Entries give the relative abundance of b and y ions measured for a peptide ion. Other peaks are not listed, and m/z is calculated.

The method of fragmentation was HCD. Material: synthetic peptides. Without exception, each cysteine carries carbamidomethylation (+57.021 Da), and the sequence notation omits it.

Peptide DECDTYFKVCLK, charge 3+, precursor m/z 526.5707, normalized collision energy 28
147.113	3	y1
245.077	16	b2
260.197	2	y2
324.199	2	y5 2+
397.733	4	y6 2+
405.107	2	b3
420.228	5	y3
479.265	6	y7 2+
519.296	7	y4
529.789	13	y8 2+
587.302	29	y9 2+
647.391	6	y5
667.318	100	y10 2+
731.839	3	y11 2+
794.459	8	y6
957.523	4	y7
1058.570	3	y8

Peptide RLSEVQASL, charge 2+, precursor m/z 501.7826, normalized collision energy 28
132.102	28	y1
219.134	65	y2
270.192	1	b2
290.171	8	y3
293.171	12	b5 2+
357.201	36	b6 2+
392.719	21	b7 2+
418.230	3	y4
436.235	8	b8 2+
486.267	35	b4
585.336	68	b5
713.394	100	b6
784.431	95	b7
871.463	37	b8

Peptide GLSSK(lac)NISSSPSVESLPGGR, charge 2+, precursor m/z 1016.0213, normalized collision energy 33
171.113	4	b2
175.119	18	y1
258.145	9	b3
289.162	3	y3
386.215	78	y4
499.299	7	y5
545.293	4	b5
586.331	15	y6
659.336	2	b6
715.373	16	y7
723.360	6	b14 2+
772.420	6	b7
814.442	6	y8
901.474	5	y9
998.527	67	y10
1033.516	2	b10
1085.559	28	y11
1172.591	38	y12
1259.623	100	y13
1372.707	23	y14
1486.750	27	y15
1686.866	2	y16

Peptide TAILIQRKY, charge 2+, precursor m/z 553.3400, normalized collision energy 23
286.176	67	b3
399.260	33	b4
467.298	100	y7 2+
594.336	33	y4
707.420	67	y5
820.504	100	y6

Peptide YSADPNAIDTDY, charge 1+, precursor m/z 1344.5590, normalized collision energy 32
182.081	6	y1
251.103	36	b2
297.108	13	y2
322.140	9	b3
437.167	82	b4
513.183	6	y4
534.219	10	b5
626.267	18	y5
648.262	26	b6
697.304	7	y6
719.299	100	b7
832.384	28	b8
908.400	44	y8
947.411	6	b9
1048.458	3	b10

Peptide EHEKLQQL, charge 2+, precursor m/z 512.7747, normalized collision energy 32
132.102	38	y1
260.160	48	y2
267.109	100	b2
383.198	20	b6 2+
396.151	59	b3
447.227	21	b7 2+
448.253	59	y7 2+
629.398	23	y5
637.330	29	b5
758.441	82	y6
765.389	38	b6

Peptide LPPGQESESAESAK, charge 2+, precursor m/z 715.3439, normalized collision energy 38
147.113	19	y1
211.144	22	b2
218.150	13	y2
305.182	24	y3
434.225	8	y4
505.262	8	y5
592.294	18	y6
610.276	35	y12 2+
658.802	100	y13 2+
721.336	7	y7
808.368	17	y8
937.411	12	y9
1065.469	4	y10
1122.491	19	y11
1219.544	54	y12
1316.596	1	y13

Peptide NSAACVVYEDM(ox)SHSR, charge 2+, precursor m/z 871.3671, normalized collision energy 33
175.119	16	y1
202.082	72	b2
262.151	13	y2
273.119	91	b3
344.156	51	b4
399.210	14	y3
486.242	12	y4
570.243	4	y9 2+
633.277	20	y5
748.304	23	y6
877.347	38	y7
1040.410	100	y8
1139.479	96	y9
1238.547	37	y10